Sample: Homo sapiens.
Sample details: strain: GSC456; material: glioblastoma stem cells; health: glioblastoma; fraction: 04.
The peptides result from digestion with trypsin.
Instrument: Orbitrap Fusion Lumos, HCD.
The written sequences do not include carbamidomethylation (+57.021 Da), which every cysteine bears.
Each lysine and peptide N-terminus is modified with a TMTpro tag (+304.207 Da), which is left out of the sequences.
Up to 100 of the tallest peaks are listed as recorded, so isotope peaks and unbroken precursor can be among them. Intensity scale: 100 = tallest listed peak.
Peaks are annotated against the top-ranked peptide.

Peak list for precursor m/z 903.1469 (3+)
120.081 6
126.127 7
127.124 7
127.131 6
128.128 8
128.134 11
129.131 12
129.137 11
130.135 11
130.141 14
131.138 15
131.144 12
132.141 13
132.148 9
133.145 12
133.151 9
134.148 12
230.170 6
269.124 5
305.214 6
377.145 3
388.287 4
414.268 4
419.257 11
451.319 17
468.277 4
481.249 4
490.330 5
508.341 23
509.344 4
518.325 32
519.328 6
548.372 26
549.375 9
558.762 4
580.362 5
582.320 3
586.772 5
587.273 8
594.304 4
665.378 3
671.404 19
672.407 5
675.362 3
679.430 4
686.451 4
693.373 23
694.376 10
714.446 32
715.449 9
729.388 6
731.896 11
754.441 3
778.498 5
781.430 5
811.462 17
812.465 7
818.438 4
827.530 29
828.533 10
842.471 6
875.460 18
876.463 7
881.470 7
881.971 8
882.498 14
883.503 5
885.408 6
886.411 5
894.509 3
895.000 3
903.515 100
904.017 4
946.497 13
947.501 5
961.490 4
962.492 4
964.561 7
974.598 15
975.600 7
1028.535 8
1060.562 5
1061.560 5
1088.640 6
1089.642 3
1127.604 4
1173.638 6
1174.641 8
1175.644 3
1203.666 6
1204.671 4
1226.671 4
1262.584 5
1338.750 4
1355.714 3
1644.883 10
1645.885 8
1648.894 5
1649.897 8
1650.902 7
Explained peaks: y1 = 451.319; y2 = 508.341; y3 = 671.404; y4 = 818.438; y5 = 875.460; y6 = 946.497; b1 = 419.257; b2 = 518.325; b4 = 714.446; b5 = 827.530; b6 = 974.598; b7 = 1088.640; b8 = 1203.666; y4-64 = 754.441; y5-64 = 811.462; y6-64 = 882.498; a2 = 490.330; a4 = 686.451; internal-FND = 377.145; imm(F) = 120.081; tag ion = 305.214; reporter ion = 126.127; reporter ion = 127.124; reporter ion = 127.131; reporter ion = 128.128; reporter ion = 128.134; reporter ion = 129.131; reporter ion = 129.137; reporter ion = 130.135; reporter ion = 130.141; reporter ion = 131.138; reporter ion = 131.144; reporter ion = 132.141; reporter ion = 132.148; reporter ion = 133.145; reporter ion = 133.151; reporter ion = 134.148; y2 M+1 = 509.344; b2 M+1 = 519.328; y3 M+1 = 672.407; b4 M+1 = 715.449; y5-64 M+1 = 812.465; b5 M+1 = 828.533; y5 M+1 = 876.463; y6-64 M+1 = 883.503; y6 M+1 = 947.501; b6 M+1 = 975.600; b7 M+1 = 1089.642; b8 M+1 = 1204.671
Rank 1: NVPVLFNDTETNLAGM(ox)YGK 99%
Mass error: +0.2 ppm
Backbone bonds with an ion: 13 of 18
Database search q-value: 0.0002
Precursor neutral mass: 2706.419 Da